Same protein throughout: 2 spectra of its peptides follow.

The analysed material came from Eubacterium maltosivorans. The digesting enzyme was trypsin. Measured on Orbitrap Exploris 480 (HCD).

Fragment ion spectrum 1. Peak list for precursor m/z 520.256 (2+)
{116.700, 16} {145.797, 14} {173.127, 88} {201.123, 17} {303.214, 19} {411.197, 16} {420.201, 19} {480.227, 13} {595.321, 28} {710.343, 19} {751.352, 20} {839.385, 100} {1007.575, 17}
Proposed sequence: SIEDYEKR - very high
Labelled peaks: a2 at 173.127, b2 at 201.123, y2 at 303.214, y6-H2O++ at 411.197, y6++ at 420.201, y4 at 595.321, y5 at 710.343, y6 at 839.385

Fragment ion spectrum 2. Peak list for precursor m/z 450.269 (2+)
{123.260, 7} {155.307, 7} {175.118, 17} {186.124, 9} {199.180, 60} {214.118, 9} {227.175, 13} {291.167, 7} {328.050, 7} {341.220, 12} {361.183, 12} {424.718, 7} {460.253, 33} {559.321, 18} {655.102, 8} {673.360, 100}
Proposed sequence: LINVVADR - very high
Labelled peaks: y1 at 175.118, internal-NV-CO at 186.124, a2 at 199.180, internal-NV at 214.118, b2 at 227.175, b3 at 341.220, y3 at 361.183, y4 at 460.253, y5 at 559.321, y6 at 673.360

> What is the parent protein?
Alpha-1,4 glucan phosphorylase (CPZ25_008415, A0A4P9C7E7).

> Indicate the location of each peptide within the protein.
LINVVADR (609-616), SIEDYEKR (803-810).

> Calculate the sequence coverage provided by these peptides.
2%, that is 16 of 815 residues.